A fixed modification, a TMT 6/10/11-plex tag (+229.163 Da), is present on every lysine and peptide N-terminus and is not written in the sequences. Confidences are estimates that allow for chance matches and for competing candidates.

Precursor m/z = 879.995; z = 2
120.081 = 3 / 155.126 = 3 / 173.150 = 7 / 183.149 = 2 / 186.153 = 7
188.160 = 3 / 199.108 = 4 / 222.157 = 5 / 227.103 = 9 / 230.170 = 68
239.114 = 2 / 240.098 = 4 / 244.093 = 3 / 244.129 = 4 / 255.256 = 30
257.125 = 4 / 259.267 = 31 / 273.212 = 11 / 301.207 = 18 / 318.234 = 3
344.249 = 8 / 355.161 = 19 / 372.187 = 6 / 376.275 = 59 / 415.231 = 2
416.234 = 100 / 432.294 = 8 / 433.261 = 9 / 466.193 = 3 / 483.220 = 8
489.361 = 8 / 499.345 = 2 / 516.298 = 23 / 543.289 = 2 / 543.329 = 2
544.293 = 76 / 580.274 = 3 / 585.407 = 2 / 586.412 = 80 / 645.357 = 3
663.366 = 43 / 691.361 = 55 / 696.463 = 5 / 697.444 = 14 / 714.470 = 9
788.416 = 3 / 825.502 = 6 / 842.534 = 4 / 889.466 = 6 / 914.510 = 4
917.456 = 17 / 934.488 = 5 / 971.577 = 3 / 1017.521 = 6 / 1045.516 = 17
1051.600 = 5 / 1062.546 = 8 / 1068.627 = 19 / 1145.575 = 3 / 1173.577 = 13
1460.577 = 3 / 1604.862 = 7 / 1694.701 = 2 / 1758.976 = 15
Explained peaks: 376.275 (y1 +K); 489.361 (y2 +I); 586.412 (y3 +P); 714.470 (y4 +Q); 842.534 (y5 +Q); 971.577 (y6 +E); 1068.627 (y7 +P); 301.207 (b1 +A); 416.234 (b2 +D); 544.293 (b3 +Q); 691.361 (b4 +F); 788.416 (b5 +P); 917.456 (b6 +E); 1045.516 (b7 +Q); 1173.577 (b8 +Q); 696.463 (y4-H2O); 697.444 (y4-NH3); 825.502 (y5-NH3); 1051.600 (y7-NH3); 273.212 (a1); 516.298 (a3); 663.366 (a4); 889.466 (a6); 1017.521 (a7); 1145.575 (a8); 1758.976 (precursor); 199.108 (PE-CO internal); 227.103 (PE internal); 244.093 (DQ internal); 257.125 (QQ internal); 355.161 (PEQ internal); 483.220 (PEQQ internal); 580.274 (PEQQP internal); 120.081 (Imm-F); 230.170 (whole tag)
Possible identities:
- ADQFPEQQPIK [firm, 99%]
PTMs: only the fixed ones | Calculated mass: 1757.9718 Da | Intensity explained: 80% | Bonds covered: 10 of 10 | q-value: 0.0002 | Source protein: SMP domain-containing protein (KIW84_061670, A0A9D4W6B4) | Location: 11-21 | Organism: Pisum sativum | Measured neutral mass: 1757.975 Da

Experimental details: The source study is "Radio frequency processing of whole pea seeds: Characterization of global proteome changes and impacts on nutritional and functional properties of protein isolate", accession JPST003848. Sample species: Lathyrus oleraceus subsp. oleraceus. Sample details: material: seed protein isolate. Cleavage enzyme: trypsin. Instrument for these spectra: Q Exactive.